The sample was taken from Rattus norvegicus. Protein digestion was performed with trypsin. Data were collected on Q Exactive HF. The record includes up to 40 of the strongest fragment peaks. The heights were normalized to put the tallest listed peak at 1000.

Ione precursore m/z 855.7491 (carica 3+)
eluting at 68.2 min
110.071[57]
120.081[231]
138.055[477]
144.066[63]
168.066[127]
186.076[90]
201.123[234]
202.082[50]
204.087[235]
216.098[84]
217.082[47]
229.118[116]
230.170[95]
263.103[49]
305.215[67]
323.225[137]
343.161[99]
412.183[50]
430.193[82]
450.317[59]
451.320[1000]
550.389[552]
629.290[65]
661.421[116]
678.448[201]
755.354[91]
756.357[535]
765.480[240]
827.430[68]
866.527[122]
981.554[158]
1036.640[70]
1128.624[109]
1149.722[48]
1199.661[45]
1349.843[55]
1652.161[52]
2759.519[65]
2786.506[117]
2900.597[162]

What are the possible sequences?
DLNSQADSLM[+15.9949]TSSAFDTSQVK[+304.2071] - 99%

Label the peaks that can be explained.
120.081 -> immonium F | 201.123 -> a2 | 202.082 -> int. NS | 216.098 -> int. SQ | 217.082 -> int. DT | 229.118 -> b2 | 263.103 -> int. FD | 305.215 -> intact tag | 343.161 -> b3 | 412.183 -> b4-H2O | 430.193 -> b4 | 451.320 -> y1 | 550.389 -> y2 | 629.290 -> b6 | 661.421 -> y3-NH3 | 678.448 -> y3 | 765.480 -> y4 | 866.527 -> y5 | 981.554 -> y6 | 1128.624 -> y7 | 1199.661 -> y8

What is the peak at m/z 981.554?
The peak at m/z 981.554 is the ion y6, which here means the last 6 residues (DTSQVK), charge 1+.

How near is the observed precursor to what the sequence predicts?
Expected m/z 855.7485; deviation +0.7 ppm.

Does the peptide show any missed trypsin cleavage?
No, none.